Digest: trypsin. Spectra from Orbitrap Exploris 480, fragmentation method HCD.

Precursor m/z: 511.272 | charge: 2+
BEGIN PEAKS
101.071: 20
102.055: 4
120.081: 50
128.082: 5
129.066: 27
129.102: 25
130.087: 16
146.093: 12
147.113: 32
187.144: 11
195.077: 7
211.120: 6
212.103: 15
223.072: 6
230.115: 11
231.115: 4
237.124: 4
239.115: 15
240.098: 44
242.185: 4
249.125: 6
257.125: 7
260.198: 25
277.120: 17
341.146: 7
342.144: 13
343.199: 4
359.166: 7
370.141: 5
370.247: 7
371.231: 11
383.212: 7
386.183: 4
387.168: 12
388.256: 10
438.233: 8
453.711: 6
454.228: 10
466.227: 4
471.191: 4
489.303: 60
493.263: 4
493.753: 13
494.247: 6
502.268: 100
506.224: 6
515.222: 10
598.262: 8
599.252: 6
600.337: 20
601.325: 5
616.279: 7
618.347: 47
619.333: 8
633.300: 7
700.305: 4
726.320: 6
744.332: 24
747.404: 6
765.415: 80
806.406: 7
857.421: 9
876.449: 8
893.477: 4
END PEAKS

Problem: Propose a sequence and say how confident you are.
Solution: QQFETQLK
Confidence: 99%

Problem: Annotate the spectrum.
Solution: 147.113 = y(1), 260.198 = y(2), 388.256 = y(3), 489.303 = y(4), 618.347 = y(5), 765.415 = y(6), 383.212 = y(6)++, 893.477 = y(7), 257.125 = b(2), 129.102 = y(1)-H2O, 130.087 = y(1)-NH3, 242.185 = y(2)-H2O, 370.247 = y(3)-H2O, 371.231 = y(3)-NH3, 600.337 = y(5)-H2O, 601.325 = y(5)-NH3, 747.404 = y(6)-H2O, 876.449 = y(7)-NH3, 438.233 = y(7)-H2O++, 239.115 = b(2)-H2O, 240.098 = b(2)-NH3, 386.183 = b(3)-H2O, 387.168 = b(3)-NH3, 515.222 = b(4)-H2O, 616.279 = b(5)-H2O, 744.332 = b(6)-H2O, 857.421 = b(7)-H2O, 101.071 = a(1), 502.268 = precursor-H2O++, 212.103 = internal TQ-H2O, 230.115 = internal TQ, 249.125 = internal FE-CO, 277.120 = internal FE, 343.199 = internal TQL, 506.224 = internal QFET, 102.055 = imm(E), 120.081 = imm(F), 231.115 = internal TQ isotope